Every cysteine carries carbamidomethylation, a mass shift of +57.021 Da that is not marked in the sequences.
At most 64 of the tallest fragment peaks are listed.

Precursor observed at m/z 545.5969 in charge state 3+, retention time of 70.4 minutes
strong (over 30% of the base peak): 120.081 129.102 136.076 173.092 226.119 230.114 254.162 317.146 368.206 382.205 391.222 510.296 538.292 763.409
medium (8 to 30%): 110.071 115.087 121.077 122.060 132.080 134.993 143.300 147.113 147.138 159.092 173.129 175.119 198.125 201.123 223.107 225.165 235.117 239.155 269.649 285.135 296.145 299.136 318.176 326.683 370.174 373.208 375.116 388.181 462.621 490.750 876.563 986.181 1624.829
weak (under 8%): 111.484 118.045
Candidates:
1. RPHFPQFSYSASGT(-h2o)A (0.55)
2. RPHFPQFSYSAS(-h2o)GTA (0.30)
The doubt is over which residue is modified.
Protein match: RAC-alpha serine/threonine-protein kinase (AKT1, P31749)
Protein positions: 466-480
Protein's organism: Homo sapiens
Precursor neutral mass: 1633.769 Da
Labelled peaks for the leading candidate: 110.071 immonium H; 120.081 immonium F; 136.076 immonium Y; 173.092 y2; 198.125 internal PQ-28; 226.119 internal PQ; 230.114 y3; 254.162 b2; 269.649 b4^2+; 285.135 internal HF; 299.136 y4-18; 317.146 y4; 318.176 b5^2+; 370.174 y5-18; 373.208 b3-18; 382.205 b6^2+; 388.181 y5; 391.222 b3; 490.750 b8-17^2+; 510.296 a4; 538.292 b4; 763.409 b6

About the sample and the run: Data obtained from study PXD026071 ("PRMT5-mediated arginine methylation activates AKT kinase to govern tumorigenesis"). Origin (species): Homo sapiens. The sample: strain: HEK293T; material: cells; genotype: HA-AKT1 overexpression; time: 48 h post transfection; extract: HA immunoprecipitation, AKT1 gel band. Cleaved with trypsin. The fragmentation method was HCD, and the measurements were made on Orbitrap Fusion Lumos.